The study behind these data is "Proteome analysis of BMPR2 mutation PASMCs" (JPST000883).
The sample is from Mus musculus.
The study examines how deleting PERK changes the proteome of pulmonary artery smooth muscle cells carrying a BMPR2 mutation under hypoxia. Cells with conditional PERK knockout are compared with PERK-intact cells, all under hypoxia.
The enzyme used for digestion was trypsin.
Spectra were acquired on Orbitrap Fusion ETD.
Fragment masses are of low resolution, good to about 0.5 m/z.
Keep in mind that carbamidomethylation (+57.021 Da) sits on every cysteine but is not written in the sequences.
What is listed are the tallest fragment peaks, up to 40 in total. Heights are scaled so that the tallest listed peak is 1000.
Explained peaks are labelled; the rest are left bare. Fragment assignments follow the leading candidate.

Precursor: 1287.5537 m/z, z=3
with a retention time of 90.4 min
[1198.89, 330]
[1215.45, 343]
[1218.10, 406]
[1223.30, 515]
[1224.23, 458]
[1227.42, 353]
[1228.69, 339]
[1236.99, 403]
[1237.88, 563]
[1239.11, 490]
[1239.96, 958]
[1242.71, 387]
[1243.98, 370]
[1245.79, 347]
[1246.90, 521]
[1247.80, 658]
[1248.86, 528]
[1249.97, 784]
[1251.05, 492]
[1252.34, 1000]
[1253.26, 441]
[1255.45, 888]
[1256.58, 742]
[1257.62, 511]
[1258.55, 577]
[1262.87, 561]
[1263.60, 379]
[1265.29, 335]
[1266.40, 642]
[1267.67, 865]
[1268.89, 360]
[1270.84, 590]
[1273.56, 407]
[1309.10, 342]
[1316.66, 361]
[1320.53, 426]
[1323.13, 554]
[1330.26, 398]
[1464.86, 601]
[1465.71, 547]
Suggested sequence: no reliable match